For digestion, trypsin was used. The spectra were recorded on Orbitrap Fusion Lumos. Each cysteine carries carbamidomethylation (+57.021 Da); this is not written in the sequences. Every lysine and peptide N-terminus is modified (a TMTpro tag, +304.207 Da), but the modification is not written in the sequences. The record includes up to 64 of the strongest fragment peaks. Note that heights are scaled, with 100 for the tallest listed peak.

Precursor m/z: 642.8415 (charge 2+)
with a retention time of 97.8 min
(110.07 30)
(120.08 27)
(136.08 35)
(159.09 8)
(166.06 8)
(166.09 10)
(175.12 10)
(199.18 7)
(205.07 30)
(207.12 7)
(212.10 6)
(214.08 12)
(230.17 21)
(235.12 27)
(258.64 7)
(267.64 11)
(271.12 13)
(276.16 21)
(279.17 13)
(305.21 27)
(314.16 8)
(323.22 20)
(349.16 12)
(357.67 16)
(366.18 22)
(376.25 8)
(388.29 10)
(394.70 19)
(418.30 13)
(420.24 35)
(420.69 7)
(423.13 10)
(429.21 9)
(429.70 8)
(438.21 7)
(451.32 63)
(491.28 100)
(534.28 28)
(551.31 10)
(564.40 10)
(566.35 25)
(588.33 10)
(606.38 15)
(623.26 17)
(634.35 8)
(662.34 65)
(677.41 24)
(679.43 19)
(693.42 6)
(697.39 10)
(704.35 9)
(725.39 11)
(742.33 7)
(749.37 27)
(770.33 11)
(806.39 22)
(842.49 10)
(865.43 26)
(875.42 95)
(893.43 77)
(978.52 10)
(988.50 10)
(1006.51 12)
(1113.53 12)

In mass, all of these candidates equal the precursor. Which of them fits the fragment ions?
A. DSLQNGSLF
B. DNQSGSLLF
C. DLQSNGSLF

(B)
Compare the matched b and y ions: 5 for A, 10 for B and 5 for C.

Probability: 0.99
Fragment assignments: 120.08 is immonium F; 166.09 is y1; 279.17 is y2; 305.21 is whole tag; 420.24 is b1; 534.28 is b2; 634.35 is a3; 662.34 is b3; 749.37 is b4; 806.39 is b5; 865.43 is y8; 875.42 is b6-H2O; 893.43 is b6; 978.52 is a7; 988.50 is b7-H2O; 1006.51 is b7